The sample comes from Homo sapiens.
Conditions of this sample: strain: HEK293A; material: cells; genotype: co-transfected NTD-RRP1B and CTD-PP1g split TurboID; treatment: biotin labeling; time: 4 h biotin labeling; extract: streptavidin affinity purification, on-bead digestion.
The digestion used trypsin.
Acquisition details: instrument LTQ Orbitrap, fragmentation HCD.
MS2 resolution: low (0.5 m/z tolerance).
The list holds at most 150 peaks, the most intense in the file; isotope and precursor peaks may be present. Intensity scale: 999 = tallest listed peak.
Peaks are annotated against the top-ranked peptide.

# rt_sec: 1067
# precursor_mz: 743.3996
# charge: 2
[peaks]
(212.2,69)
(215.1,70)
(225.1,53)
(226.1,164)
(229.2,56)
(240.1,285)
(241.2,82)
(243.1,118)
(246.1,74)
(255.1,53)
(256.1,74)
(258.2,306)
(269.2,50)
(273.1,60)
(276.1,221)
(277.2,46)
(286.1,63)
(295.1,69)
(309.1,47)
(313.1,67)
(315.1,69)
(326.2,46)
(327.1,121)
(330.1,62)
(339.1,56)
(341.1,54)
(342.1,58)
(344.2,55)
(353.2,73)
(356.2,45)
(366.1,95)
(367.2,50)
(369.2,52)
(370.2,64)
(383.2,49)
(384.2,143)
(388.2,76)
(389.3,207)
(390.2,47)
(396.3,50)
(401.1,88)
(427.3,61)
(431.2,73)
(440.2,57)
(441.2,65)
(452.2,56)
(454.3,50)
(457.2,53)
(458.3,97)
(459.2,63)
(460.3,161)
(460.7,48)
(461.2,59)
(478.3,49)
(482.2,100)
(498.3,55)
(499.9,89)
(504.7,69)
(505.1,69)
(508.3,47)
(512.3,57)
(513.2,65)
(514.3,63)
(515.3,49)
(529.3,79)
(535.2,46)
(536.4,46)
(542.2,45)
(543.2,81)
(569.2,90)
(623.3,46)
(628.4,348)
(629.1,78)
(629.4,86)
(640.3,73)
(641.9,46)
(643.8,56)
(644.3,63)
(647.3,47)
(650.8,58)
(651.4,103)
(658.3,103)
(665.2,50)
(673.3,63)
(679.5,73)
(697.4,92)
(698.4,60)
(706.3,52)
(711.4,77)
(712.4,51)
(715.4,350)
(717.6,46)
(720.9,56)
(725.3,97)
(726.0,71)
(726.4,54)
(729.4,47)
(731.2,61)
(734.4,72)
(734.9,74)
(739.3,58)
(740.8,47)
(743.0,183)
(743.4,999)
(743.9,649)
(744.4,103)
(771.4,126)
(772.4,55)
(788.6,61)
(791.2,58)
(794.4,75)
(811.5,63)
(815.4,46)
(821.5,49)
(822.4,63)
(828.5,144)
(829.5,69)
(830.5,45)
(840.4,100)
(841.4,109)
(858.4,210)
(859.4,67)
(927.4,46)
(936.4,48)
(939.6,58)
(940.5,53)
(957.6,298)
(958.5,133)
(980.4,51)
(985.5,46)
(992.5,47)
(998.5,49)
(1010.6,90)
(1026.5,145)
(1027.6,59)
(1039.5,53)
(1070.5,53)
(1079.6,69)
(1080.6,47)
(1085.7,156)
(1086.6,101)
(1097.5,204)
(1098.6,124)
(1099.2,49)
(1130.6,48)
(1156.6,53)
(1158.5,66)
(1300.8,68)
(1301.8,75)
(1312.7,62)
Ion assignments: 276.1 y2 +EK, 389.3 y3 +L, 460.3 y4 +A, 628.4 y6 +PA, 715.4 y7 +S, 828.5 y8 +L, 957.6 y9 +E, 1085.7 y10 +K, 1156.6 y11 +A, 1300.8 y13 +GS, 243.1 b3 +GQG, 330.1 b4 +S, 401.1 b5 +A, 529.3 b6 +K, 658.3 b7 +E, 771.4 b8 +L, 858.4 b9 +S, 1026.5 b11 +PA, 1097.5 b12 +A, 697.4 y7-H2O, 811.5 y8-NH3, 225.1 b3-H2O, 226.1 b3-NH3, 313.1 b4-NH3, 383.2 b5-H2O, 384.2 b5-NH3, 512.3 b6-NH3, 640.3 b7-H2O, 840.4 b9-H2O, 841.4 b9-NH3, 1079.6 b12-H2O, 215.1 a3, 734.4 p-H2O 2+, 390.2 y3 13C, 772.4 b8 13C, 829.5 y8 13C, 859.4 b9 13C, 958.5 y9 13C, 1027.6 b11 13C, 1086.6 y10 13C, 1098.6 b12 13C
What it could be:
1. GQGSAKELSPAALEK (99%)
Mods: none; Chemical formula: C63H108N18O23; Calculated monoisotopic mass: 1484.7835 Da; Precursor error: +0.8 ppm; Explained intensity: 36%; Bond coverage: 11 of 14; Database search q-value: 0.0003; Species: Homo sapiens; Observed mass: 1484.785 Da; Order not shown by the fragments: G1-Q2, P10-A11, E14-K15